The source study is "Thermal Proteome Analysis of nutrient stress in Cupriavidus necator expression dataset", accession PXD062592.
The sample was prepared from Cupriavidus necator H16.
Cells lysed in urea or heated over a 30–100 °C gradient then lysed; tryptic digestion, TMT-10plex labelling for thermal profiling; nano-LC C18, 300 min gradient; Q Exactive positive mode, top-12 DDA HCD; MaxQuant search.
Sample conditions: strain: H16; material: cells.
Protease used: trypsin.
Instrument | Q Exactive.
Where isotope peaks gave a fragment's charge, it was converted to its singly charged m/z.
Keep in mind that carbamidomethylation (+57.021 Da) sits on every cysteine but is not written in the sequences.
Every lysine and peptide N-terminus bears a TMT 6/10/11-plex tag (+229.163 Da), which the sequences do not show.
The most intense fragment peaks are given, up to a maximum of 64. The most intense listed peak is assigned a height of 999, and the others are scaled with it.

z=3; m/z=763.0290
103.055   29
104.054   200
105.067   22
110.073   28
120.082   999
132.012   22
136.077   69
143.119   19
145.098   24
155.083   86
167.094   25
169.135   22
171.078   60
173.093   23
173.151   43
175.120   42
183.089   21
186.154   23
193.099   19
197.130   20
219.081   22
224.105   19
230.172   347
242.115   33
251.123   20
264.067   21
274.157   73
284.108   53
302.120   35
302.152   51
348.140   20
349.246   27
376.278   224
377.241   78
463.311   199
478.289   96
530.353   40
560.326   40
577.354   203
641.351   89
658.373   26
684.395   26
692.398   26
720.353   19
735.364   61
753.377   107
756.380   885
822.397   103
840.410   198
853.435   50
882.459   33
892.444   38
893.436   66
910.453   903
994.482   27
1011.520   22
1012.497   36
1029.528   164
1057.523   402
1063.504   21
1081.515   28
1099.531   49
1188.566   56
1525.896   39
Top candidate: FTYDPGFM(ox)STASCNSK (prob. 99%)
Modifications: oxidation on M8
Calculated mass: 2286.0703 Da
Backbone bonds with an ion: 10 of 15
From protein: Citrate synthase (cisY, Q0K8G2)
Location: 45-60
Organism: Cupriavidus necator
Measured neutral mass: 2286.065 Da
Matched peaks:
m/z 104.054: imm. M
m/z 120.082: imm. F
m/z 136.077: imm. Y
m/z 145.098: internal TA-CO
m/z 155.083: internal PG
m/z 173.093: internal TA
m/z 230.172: intact tag
m/z 302.152: internal PGF
m/z 349.246: a1+
m/z 376.278: y1+
m/z 377.241: b1+
m/z 463.311: y2+
m/z 478.289: b2+
m/z 560.326: y3-NH3+
m/z 577.354: y3+
m/z 641.351: b3+
m/z 720.353: y4-NH3+
m/z 756.380: b4+
m/z 853.435: b5+
m/z 882.459: a6+
m/z 892.444: b6-H2O+
m/z 910.453: b6+
m/z 1029.528: a7+
m/z 1057.523: b7+